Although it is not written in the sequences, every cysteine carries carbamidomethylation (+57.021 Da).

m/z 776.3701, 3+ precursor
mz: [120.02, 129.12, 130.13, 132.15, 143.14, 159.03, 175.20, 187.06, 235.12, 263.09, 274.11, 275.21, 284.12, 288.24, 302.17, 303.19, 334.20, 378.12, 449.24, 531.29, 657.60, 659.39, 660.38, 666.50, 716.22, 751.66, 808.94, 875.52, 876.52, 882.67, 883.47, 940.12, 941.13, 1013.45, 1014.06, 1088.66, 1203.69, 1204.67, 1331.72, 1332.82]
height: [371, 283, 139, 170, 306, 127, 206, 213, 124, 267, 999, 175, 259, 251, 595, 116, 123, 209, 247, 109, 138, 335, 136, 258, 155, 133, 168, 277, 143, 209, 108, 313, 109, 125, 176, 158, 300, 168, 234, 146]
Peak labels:
274.11 → a2
302.17 → b2
120.02 → immonium F
659.39 → y5
940.12 → y16 2+
1203.69 → y10
875.52 → y7
284.12 → b2-H2O
666.50 → y11 2+
288.24 → y2
449.24 → b3
1331.72 → y11
882.67 → y15 2+
175.20 → y1
1204.67 → y10 isotope
808.94 → y14 2+
1088.66 → y9
716.22 → y12 2+
1332.82 → y11 isotope
876.52 → y7 isotope
657.60 → y11-H2O 2+
660.38 → y5 isotope
751.66 → y13 2+
159.03 → immonium W
1013.45 → y17 2+
531.29 → y4
Top hit: DWFDFDAVKDNVTDKNELR, 99%
Mods: none
Molecular formula: C103H151N27O35
Monoisotopic mass: 2326.0866 Da
Bond coverage: 14 of 18
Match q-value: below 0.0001
From protein: asparagine synthase (glutamine-hydrolyzing) (asnB, Q8XBJ9)
Species: Escherichia coli
Stretches of unproven order: D1-W2, N11-V12, T13-D14, N16-E17

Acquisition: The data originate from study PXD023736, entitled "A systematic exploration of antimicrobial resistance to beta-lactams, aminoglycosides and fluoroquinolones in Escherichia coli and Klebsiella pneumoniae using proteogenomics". Species: Escherichia coli. Clinical Escherichia coli and Klebsiella pneumoniae isolates were profiled by whole genome sequencing, broth microdilution susceptibility testing and shotgun proteomics to see which antimicrobial resistance proteins can be detected by LC-MS/MS and explain resistance to beta-lactams, aminoglycosides and fluoroquinolones. Protein abundances, including porins, were compared between resistant and susceptible isolates. Sample conditions: material: cell pellet; medium: Mueller-Hinton II broth; time: overnight culture. The protease used was trypsin. MS instrument: Orbitrap Fusion Lumos | fragmentation: HCD. Fragments were measured at unit resolution, so match them within 0.5 m/z.